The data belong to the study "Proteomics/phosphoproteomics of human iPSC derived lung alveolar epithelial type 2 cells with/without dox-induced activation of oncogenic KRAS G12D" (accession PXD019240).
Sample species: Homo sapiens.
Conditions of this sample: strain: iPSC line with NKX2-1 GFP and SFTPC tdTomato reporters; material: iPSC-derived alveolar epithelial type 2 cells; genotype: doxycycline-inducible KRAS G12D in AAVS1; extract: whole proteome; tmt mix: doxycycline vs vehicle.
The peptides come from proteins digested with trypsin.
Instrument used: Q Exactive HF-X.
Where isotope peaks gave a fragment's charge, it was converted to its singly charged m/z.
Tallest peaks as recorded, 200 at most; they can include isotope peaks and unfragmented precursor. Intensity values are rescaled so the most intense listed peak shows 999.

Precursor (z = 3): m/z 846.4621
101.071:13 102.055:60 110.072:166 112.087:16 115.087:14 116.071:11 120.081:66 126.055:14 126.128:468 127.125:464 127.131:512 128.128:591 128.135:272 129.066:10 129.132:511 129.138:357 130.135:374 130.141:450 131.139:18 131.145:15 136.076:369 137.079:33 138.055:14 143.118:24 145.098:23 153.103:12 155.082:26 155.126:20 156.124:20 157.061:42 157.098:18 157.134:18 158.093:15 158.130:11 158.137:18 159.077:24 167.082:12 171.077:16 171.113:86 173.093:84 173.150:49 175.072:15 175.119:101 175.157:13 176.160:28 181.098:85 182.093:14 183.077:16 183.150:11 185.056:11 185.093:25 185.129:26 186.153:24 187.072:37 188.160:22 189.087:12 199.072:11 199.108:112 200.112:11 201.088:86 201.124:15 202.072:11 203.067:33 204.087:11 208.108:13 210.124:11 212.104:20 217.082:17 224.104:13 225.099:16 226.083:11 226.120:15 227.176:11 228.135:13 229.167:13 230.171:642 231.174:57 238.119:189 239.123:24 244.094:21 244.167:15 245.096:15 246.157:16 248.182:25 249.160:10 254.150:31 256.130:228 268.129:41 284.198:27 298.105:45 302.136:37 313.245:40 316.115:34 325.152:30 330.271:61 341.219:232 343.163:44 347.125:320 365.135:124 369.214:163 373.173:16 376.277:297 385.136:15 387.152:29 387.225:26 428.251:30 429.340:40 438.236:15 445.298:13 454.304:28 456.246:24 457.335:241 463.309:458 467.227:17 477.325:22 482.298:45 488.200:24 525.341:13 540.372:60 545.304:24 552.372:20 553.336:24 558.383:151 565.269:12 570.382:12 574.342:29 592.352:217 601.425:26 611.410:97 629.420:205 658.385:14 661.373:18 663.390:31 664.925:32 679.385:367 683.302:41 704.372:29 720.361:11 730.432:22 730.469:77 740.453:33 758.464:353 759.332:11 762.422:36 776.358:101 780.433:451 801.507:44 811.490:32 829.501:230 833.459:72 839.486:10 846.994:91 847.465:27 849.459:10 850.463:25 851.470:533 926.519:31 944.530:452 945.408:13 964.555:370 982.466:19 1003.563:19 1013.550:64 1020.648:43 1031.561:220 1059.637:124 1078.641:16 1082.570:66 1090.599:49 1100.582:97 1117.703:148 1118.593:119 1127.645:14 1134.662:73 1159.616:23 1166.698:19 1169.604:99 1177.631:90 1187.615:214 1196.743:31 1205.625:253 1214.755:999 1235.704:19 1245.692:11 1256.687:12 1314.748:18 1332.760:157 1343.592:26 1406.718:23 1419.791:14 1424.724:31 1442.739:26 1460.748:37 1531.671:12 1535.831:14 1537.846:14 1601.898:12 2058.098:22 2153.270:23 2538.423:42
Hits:
- K[TMT6plex]VTAEADSSSPTGILATSESK[TMT6plex] [99%]
Elemental formula: C102[13C]8H187N25[15N]2O40
Monoisotopic mass: 2536.3638 Da
Share of listed intensity explained: 74%
Backbone bonds with an ion: 19 of 20
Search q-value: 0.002
Observed mass: 2536.364 Da
Residues whose order the peaks leave open: K1-V2
Identified fragments: 230.171 = intact tag, 128.128 = reporter ion, 851.470 = y6, 127.131 = reporter ion, 129.132 = reporter ion, 126.128 = reporter ion, 127.125 = reporter ion, 463.309 = y2, 944.530 = b7, 780.433 = y5, 130.141 = reporter ion, 130.135 = reporter ion, 964.555 = y7, 679.385 = y4, 129.138 = reporter ion, 758.464 = b5, 376.277 = y1, 128.135 = reporter ion, 1205.625 = b10, 457.335 = b2, 829.501 = b6, 256.130 = int. PTG, 1031.561 = b8, 592.352 = y3, 1187.615 = b10-H2O, 629.420 = b4, 238.119 = int. PTG-H2O, 369.214 = int. PTGI, 1332.760 = y11, 558.383 = b3, 1059.637 = y8-H2O, 1118.593 = b9, 199.108 = int. PT, 611.410 = b4-H2O, 1100.582 = b9-H2O, 1177.631 = a10, 201.088 = int. AE, 171.113 = int. GI, 181.098 = int. PT-H2O, 173.093 = int. TA, 730.469 = a5, 1134.662 = y9, 833.459 = y6-H2O, 1013.550 = b8-H2O, 330.271 = a1, 540.372 = b3-H2O, 102.055 = E immonium, 231.174 = intact tag M+1, 1090.599 = a9, 482.298 = int. PTGIL, 298.105 = int. EAD-H2O, 801.507 = a6, 343.163 = int. SPTG, 157.061 = int. SS-H2O, 429.340 = a2, 187.072 = int. AD, 302.136 = int. TAE, 1460.748 = b13, 762.422 = y5-H2O, 316.115 = int. EAD, 740.453 = b5-H2O, 203.067 = int. DS, 811.490 = b6-H2O, 926.519 = b7-H2O, 574.342 = y3-H2O, 387.152 = int. AEAD, 284.198 = int. GIL, 601.425 = a4, 1442.739 = b13-H2O, 185.129 = int. LA, 155.082 = int. TA-H2O, 185.093 = int. SP, 239.123 = int. PTG-H2O M+1, 143.118 = int. GI-CO, 159.077 = int. TG, 553.336 = int. PTGILA, 145.098 = int. TA-CO, 1235.704 = y10, 1003.563 = a8, 1314.748 = y11-H2O, 131.139 = reporter ion, 661.373 = y4-H2O, 157.134 = int. LA-CO, 157.098 = int. SP-CO, 217.082 = int. SE, 373.173 = int. TAEA, 171.077 = int. TS-H2O, 183.077 = int. AE-H2O, 131.145 = reporter ion, 201.124 = int. VT, 175.072 = int. SS, 1419.791 = y12, 445.298 = y2-H2O, 189.087 = int. TS, 167.082 = int. SP-H2O, 199.072 = int. SE-H2O, 185.056 = int. DS-H2O, 227.176 = int. IL, 200.112 = int. PT M+1